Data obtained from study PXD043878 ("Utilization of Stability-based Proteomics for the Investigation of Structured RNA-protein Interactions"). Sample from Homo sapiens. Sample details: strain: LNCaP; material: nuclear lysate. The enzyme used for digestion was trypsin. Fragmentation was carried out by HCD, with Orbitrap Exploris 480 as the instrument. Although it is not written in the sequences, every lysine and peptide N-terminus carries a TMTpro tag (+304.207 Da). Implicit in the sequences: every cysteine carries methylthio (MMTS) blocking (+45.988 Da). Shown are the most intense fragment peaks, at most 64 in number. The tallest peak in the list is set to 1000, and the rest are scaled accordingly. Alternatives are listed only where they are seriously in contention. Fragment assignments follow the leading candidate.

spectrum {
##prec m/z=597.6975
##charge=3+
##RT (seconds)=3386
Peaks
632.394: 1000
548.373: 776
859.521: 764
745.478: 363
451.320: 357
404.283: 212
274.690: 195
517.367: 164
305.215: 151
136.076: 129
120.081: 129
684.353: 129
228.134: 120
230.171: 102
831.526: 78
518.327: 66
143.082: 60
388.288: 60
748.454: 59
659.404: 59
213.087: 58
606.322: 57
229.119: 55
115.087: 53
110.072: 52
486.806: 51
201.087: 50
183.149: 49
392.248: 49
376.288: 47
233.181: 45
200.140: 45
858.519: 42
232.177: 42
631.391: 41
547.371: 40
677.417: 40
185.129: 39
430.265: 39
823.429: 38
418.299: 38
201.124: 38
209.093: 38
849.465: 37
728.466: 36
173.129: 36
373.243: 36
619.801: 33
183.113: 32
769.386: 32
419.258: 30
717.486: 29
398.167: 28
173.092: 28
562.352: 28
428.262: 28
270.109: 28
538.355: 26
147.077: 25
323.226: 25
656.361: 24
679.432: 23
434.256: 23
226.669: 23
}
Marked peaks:
y1 451.32
y2 548.37
y2++ 274.69
y3 677.42
y4 748.45
b1 404.28
b2 517.37
b3 632.39
b4 745.48
b5 859.52
y3-H2O 659.40
a1 376.29
a4 717.49
a5 831.53
internal AA-CO 115.09
internal AA 143.08
internal AE-CO 173.09
internal LA 185.13
internal IN-CO 200.14
internal AE 201.09
internal LD-CO 201.12
internal IN 228.13
internal LD 229.12
whole tag 305.22
Interpretation: VLDINLAAEPK
Assignment confidence: high, 99%
Monoisotopic mass: 1790.0799 Da
Precursor mass error: -5.1 ppm
Intensity explained: 72%
Backbone bonds with an ion: 9 of 10
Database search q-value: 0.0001
Species: Homo sapiens
Cleavage: one end was not made by the enzyme
Order not fixed by the main ion series: L6-A7